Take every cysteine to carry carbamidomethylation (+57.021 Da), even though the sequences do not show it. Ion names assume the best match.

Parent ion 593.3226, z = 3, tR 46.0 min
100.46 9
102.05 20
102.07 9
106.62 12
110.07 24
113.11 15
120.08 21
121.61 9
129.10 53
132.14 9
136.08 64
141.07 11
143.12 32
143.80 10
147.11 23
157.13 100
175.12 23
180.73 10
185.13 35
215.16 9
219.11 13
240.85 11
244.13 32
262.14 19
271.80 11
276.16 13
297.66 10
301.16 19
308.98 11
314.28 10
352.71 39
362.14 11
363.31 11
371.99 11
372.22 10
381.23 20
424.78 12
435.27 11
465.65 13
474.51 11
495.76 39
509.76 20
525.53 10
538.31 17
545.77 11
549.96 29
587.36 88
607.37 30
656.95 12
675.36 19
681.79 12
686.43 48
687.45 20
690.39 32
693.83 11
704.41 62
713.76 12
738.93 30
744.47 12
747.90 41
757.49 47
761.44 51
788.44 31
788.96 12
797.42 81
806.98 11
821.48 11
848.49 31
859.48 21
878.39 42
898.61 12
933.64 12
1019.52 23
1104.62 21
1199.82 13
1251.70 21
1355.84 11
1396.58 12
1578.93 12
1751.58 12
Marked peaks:
y_1 +R	175.12
y_3 +LF	435.27
y_5 +TA	607.37
y_6 +P	704.41
y_6++	352.71
y_7 +G	761.44
y_7++	381.23
y_14++	690.39
y_15++ +D	747.90
y_16++ +V	797.42
b_2 +AI	185.13
b_8	788.44
b_9 +A	859.48
y_7-H2O++	372.22
a_2	157.13
imm(F)	120.08
What it could be:
#1 AIVDKFGGAASGPTALFR - 90%
Mods: none
Chemical formula: C81H128N22O23
Monoisotopic mass: 1776.9523 Da
Explained intensity: 33%
Bond coverage: 10 of 17
Precursor neutral mass: 1776.946 Da
Residues whose order the peaks leave open: A1-I2, K5-G8, A10-S11, T14-A15, L16-F17

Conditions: Species: Homo sapiens. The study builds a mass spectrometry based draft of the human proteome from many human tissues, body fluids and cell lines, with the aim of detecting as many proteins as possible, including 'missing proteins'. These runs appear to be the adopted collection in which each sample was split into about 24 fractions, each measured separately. Proteins were digested with trypsin. Fragment ions were generated by HCD.